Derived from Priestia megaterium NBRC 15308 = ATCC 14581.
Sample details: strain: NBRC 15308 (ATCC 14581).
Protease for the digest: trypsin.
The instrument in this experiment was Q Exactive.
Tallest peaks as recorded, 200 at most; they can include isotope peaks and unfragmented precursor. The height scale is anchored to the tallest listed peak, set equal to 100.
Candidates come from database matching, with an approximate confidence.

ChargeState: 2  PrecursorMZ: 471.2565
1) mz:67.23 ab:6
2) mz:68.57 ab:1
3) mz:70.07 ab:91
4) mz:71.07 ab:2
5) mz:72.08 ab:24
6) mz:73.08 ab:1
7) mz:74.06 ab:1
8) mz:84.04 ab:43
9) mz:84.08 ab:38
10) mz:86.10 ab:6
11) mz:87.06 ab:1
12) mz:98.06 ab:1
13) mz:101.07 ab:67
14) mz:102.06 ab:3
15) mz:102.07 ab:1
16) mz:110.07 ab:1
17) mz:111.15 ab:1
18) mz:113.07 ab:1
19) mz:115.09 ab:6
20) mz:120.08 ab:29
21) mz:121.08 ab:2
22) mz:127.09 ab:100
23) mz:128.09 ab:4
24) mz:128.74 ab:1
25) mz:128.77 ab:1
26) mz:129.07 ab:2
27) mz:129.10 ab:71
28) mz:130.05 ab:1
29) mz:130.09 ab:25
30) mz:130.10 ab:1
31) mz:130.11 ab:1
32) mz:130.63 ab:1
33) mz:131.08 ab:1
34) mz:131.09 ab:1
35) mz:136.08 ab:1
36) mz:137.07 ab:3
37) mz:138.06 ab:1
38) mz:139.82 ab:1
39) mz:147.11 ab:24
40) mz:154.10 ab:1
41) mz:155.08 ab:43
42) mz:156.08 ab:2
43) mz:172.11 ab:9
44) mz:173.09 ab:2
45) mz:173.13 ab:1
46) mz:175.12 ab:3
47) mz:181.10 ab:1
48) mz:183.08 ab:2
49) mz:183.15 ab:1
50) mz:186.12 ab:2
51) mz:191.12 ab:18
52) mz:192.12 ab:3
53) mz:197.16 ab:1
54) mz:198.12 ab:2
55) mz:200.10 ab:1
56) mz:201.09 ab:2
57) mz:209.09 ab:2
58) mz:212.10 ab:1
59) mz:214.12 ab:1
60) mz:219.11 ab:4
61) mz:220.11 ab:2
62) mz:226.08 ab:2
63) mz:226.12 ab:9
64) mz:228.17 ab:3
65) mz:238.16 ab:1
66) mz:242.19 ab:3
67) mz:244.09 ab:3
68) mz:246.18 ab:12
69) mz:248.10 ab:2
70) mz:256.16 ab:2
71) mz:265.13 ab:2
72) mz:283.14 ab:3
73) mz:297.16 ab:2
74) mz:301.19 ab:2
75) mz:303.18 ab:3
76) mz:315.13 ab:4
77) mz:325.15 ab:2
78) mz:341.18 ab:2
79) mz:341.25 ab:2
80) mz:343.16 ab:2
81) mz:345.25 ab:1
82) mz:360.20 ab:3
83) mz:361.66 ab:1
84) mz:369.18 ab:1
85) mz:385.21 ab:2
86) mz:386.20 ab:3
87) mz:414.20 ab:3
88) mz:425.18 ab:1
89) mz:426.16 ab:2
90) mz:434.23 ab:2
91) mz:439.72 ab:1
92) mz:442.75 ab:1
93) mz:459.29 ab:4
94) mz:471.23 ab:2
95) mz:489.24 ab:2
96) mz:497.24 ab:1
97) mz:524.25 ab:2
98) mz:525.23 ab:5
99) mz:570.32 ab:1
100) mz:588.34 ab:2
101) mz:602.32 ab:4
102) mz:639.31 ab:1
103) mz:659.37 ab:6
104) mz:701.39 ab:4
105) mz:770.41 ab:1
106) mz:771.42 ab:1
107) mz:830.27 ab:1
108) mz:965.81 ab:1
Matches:
1) GPQAENVVK, 99%
PTMs: none
Chemical formula: C40H68N12O14
Error: +0.7 ppm
Explained intensity: 81%
Bonds covered: 8 of 8
From protein: Major cold shock protein CspA (cspA, A0A0B6AR21)
Species: Priestia megaterium
Measured neutral mass: 940.498 Da
Stretches of unproven order: none
Peak identities:
70.07	Imm-P
71.07	Imm-P iso1
72.08	Imm-V
73.08	Imm-V iso1
84.04	Imm-E-H2O
84.08	Imm-K-NH3
87.06	Imm-N
101.07	Imm-Q
102.06	Imm-E
102.07	Imm-Q iso1
127.09	a_2
128.09	a_2 iso1
129.10	y_1-H2O
130.09	y_1-NH3
137.07	b_2-H2O
147.11	y_1
155.08	b_2
156.08	b_2 iso1
172.11	int. QA-CO
173.09	int. AE-CO
183.08	int. AE-H2O
186.12	int. NV-CO
198.12	int. PQ-CO
200.10	int. QA
201.09	int. AE
214.12	int. NV
226.08	int. EN-H2O
226.12	int. PQ
228.17	y_2-H2O
244.09	int. EN
246.18	y_2
265.13	b_3-H2O
283.14	b_3
297.16	int. PQA
315.13	int. AEN
325.15	int. ENV-H2O
343.16	int. ENV
345.25	y_3
385.21	y_7-H2O++
414.20	int. AENV
434.23	y_8-NH3++
442.75	y_8++
459.29	y_4
570.32	y_5-H2O
588.34	y_5
639.31	int. PQAENV
659.37	y_6
770.41	y_7-NH3
Another precursor seems to contribute: LKVIEGQR, 2+, precursor 471.79. Ions: y_1 175.12, b_2 242.19, y_2 303.18, b_3 341.25, y_3 360.20, y_4 489.24, y_5 602.32, y_6 701.39